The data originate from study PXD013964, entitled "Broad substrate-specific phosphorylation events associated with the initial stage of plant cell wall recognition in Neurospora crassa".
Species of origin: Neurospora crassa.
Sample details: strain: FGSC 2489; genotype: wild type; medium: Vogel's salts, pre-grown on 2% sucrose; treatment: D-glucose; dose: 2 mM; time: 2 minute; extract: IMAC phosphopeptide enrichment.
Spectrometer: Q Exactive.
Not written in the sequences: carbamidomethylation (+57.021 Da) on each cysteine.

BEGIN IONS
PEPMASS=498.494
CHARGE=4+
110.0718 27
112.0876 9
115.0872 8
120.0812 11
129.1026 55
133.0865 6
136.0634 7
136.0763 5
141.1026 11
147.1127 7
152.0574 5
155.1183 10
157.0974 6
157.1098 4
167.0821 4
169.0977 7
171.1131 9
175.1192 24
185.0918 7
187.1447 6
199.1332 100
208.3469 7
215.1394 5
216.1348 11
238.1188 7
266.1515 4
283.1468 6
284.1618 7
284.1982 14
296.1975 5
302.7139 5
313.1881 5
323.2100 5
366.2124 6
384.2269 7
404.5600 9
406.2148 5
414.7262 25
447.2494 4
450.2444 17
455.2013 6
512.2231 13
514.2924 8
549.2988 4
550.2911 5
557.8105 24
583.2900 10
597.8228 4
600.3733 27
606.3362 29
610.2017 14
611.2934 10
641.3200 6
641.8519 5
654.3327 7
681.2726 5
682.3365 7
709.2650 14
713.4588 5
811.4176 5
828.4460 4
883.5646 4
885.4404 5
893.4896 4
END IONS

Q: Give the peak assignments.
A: 175.1192 = y1 +R | 828.4460 = y8 | 414.7262 = y8++ | 450.2444 = y9++ +A | 514.2924 = y10++ +K | 557.8105 = y11++ +S | 606.3362 = y12++ +P | 404.5600 = y12+++ | 641.8519 = y13++ +A | 136.0763 = b2++ +RN | 610.2017 = b5 +S(+79.97)DG | 709.2650 = b6 +V | 157.1098 = y1-H2O | 811.4176 = y8-NH3 | 406.2148 = y8-NH3++ | 549.2988 = y11-NH3++ | 597.8228 = y12-NH3++ | 455.2013 = b4-H3PO4 | 512.2231 = b5-H3PO4 | 611.2934 = b6-H3PO4 | 682.3365 = b7-H3PO4 | 681.2726 = a6 | 313.1881 = int PSK | 384.2269 = int APSK | 112.0876 = immonium R-NH3

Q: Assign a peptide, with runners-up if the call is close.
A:
1. RNS(+79.97)DGVAPSKAPAQGSGRR	secure

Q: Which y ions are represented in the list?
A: y1, y8, y9, y10, y11, y12 and y13.